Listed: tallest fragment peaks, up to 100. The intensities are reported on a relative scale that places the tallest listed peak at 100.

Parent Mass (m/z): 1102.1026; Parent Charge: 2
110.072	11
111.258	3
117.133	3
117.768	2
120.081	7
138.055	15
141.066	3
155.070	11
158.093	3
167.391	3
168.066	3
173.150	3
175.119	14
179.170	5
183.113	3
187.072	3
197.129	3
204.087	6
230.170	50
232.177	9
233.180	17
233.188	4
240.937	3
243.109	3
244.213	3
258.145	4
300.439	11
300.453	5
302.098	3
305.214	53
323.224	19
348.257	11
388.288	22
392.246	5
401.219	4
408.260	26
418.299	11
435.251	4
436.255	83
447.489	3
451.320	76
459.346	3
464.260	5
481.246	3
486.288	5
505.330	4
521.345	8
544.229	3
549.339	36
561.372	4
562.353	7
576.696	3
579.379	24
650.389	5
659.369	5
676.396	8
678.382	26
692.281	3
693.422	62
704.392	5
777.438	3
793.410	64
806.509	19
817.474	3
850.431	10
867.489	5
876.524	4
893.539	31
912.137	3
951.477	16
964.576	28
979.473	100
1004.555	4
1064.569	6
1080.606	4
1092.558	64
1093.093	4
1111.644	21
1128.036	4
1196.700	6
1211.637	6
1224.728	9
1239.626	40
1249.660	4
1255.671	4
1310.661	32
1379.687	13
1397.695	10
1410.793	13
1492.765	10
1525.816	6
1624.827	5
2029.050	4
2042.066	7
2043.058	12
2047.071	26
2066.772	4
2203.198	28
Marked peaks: 451.32 (y1 +K[+304.2071]); 579.38 (y2 +Q); 693.42 (y3 +N); 806.51 (y4 +I); 893.54 (y5 +S); 964.58 (y6 +A); 1111.64 (y7 +F); 1224.73 (y8 +I); 1410.79 (y10 +GE); 1525.82 (y11 +D); 436.26 (b1 +[+304.2071]-M); 549.34 (b2 +I); 678.38 (b3 +E); 793.41 (b4 +D); 850.43 (b5 +G); 979.47 (b6 +E); 1092.56 (b7 +I); 1239.63 (b8 +F); 1310.66 (b9 +A); 1397.70 (b10 +S); 1624.83 (b12 +IN); 561.37 (y2-H2O); 562.35 (y2-NH3); 676.40 (y3-NH3); 1379.69 (b10-H2O); 1492.77 (b11-H2O); 408.26 (a1); 521.35 (a2); 650.39 (a3); 951.48 (a6); 1064.57 (a7); 1211.64 (a8); 1093.09 (precursor-H2O^2+); 2203.20 (precursor); 187.07 (int GE); 243.11 (int NQ); 302.10 (int EDG); 120.08 (immonium F); 305.21 (tag ion)
Proposed peptide: [+304.2071]-MIEDGEIFASINQK[+304.2071]
ID confidence: 99%
Molecular formula: C85[13C]14H161N19[15N]4O30S; Calculated mass: 2202.1852 Da; Error: +2.5 ppm; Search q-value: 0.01; Organism: Homo sapiens; Observed mass: 2202.191 Da; Residues whose order the peaks leave open: none

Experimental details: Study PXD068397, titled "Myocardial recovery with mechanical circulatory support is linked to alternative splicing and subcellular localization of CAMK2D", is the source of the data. Derived from Homo sapiens. Digestion was done with trypsin. Measurements were performed with Q Exactive HF-X as the instrument. Note that fragments of known charge are reported as if singly charged.